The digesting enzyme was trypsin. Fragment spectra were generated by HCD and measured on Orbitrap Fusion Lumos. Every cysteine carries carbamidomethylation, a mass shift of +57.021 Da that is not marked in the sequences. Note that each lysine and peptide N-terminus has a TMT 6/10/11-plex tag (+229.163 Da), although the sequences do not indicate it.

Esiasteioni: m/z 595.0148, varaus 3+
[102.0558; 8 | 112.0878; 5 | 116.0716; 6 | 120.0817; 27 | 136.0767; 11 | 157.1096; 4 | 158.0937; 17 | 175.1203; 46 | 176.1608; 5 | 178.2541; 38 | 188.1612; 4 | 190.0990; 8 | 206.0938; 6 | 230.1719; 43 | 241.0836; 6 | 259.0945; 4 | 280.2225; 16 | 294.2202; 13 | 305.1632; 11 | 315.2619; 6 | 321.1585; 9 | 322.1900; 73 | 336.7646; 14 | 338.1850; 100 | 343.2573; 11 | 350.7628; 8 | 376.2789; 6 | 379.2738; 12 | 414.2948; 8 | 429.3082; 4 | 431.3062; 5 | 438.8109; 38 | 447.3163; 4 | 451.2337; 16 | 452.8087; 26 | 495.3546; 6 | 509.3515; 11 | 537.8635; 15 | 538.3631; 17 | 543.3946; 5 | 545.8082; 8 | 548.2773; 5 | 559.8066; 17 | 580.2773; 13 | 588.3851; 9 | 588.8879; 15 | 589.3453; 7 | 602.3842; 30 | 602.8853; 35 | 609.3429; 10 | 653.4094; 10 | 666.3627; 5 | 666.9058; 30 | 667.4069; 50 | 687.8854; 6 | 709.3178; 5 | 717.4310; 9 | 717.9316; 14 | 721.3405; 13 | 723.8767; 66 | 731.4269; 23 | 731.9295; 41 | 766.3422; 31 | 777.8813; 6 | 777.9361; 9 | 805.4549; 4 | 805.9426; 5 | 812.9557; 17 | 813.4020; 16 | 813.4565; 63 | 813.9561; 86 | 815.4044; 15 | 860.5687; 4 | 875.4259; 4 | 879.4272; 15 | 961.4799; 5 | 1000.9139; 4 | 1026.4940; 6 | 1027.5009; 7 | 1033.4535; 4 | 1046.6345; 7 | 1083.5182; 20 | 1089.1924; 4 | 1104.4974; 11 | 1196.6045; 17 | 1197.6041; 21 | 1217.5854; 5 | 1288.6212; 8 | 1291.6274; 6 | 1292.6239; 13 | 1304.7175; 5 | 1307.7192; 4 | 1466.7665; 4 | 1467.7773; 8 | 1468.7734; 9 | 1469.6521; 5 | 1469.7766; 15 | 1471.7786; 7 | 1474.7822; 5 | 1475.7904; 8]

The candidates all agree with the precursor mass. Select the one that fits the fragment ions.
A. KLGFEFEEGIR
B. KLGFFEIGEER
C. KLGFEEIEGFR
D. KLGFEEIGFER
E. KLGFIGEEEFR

Choose E, KLGFIGEEEFR. b and y ions with a match: 9 for A, 9 for B, 11 for C, 11 for D and 19 for E.

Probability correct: 99%
Peak labels:
322.1900: y2
175.1203: y1
230.1719: whole tag
731.9295: b9++ isotope
602.8853: b7++ isotope
766.3422: y6
602.3842: b7++
666.9058: b8++
120.0817: imm F
452.8087: b4++
731.4269: b9++
1197.6041: y10 isotope
1083.5182: y9
1196.6045: y10
538.3631: b6++ isotope
158.0937: y1-NH3
451.2337: y3
879.4272: y7
537.8635: b6++
294.2202: b1++
580.2773: y4
379.2738: b3++
509.3515: b5++
305.1632: y2-NH3
102.0558: imm E
350.7628: b2++
589.3453: p-NH3+++
1027.5009: y8 isotope
1026.4940: y8
112.0878: imm R-NH3
709.3178: y5
157.1096: y1-H2O